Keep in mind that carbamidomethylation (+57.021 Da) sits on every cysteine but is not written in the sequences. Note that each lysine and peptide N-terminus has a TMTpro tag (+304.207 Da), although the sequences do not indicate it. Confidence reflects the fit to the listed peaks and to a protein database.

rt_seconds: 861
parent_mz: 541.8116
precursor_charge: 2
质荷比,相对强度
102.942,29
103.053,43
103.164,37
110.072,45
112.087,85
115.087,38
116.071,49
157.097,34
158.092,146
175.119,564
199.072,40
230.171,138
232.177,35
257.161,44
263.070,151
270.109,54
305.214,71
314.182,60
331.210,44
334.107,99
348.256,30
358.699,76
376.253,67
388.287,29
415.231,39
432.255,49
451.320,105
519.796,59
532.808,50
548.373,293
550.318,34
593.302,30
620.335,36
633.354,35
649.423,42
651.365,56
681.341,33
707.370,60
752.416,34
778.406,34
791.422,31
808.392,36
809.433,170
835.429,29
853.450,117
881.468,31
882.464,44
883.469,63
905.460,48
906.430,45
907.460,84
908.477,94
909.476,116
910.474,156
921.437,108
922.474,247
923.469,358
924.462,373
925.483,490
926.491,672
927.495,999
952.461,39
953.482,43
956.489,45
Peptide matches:
- ASSTTGVR, probability 0.99
Elemental formula: C38[13C]7H80N12[15N]2O16; Error: +3.2 ppm; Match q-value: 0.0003; Neutral mass: 1081.609 Da; Order taken from the database: none
Annotated peaks:
- 175.119: y1
- 809.433: b6
- 158.092: y1-NH3
- 112.087: immonium R-NH3
- 305.214: intact tag
- 376.253: b1
- 314.182: y3-NH3
- 707.370: y7
- 651.365: b4
- 532.808: parent-H2O^2
- 432.255: y4
- 331.210: y3
- 257.161: y2-NH3
- 415.231: y4-NH3
- 620.335: y6
- 633.354: b4-H2O
- 752.416: b5
- 550.318: b3
- 791.422: b6-H2O
- 348.256: a1

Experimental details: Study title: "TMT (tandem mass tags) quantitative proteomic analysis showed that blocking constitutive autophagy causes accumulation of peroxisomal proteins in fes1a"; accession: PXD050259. Material from Arabidopsis thaliana was analysed. For digestion, trypsin was used. Spectra were recorded on Q Exactive HF using HCD fragmentation.